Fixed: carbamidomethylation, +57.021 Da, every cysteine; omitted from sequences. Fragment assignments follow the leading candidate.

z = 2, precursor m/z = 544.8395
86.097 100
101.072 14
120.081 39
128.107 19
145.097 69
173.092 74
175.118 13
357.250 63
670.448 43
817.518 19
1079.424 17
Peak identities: 357.250 y(3)+ +PLK; 670.448 y(6)+ +LSL; 817.518 y(7)+ +F; 173.092 b(2)+ +TA; 145.097 a(2)+; 86.097 imm L/I; 120.081 imm F
Hits:
- TAVFLSLPLK 0.90
Modified residues: none
Elemental formula: C53H89N11O13
Monoisotopic mass: 1087.6641 Da
Share of listed intensity explained: 87%
Backbone bonds with an ion: 4 of 9
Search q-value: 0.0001
Order not fixed by the main ion series: T1-A2, L5-L7, P8-K10

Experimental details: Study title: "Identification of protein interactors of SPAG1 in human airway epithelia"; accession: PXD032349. Taxonomy: Homo sapiens. The protease here was trypsin. How were the spectra acquired? On Q Exactive HF, using HCD.